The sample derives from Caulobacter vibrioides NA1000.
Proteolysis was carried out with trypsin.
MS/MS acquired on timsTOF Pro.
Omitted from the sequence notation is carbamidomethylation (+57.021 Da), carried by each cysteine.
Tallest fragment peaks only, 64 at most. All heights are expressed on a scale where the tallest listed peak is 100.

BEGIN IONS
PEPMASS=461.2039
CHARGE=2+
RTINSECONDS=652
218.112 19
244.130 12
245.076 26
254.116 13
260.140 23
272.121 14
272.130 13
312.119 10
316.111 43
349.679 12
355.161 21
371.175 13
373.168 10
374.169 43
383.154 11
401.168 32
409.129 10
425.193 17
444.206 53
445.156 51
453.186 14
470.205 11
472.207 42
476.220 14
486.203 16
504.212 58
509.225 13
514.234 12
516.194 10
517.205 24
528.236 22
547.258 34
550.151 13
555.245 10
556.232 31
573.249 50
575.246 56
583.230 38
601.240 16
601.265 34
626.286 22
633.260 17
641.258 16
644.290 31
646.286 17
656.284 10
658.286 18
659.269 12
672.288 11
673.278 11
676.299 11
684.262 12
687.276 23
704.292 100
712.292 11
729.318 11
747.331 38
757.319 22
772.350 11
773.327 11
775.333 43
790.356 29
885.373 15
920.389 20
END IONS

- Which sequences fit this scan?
  MKDEAEAQ
How sure: very high, 98%
Alternatives: -

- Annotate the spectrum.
  - 704.29: b6+
- 504.21: b4+
- 575.25: b5+
- 444.21: int(KDEA)
- 445.16: int(DEAE)
- 316.11: int(DEA)
- 775.33: b7+
- 747.33: a7+
- 401.17: y4-NH3+
- 790.36: y7+
- 260.14: b2+
- 687.28: b6-NH3+
- 757.32: b7-H2O+
- 218.11: y2+
- 486.20: b4-H2O+
- 773.33: y7-NH3+
- 772.35: y7-H2O+
- 676.30: a6+

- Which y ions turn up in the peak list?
  y2 and y7.

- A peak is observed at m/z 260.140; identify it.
  The identity of the m/z 260.140 peak is b2+: the first 2 residues (MK), charge 1+.

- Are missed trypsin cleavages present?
  1, after K2.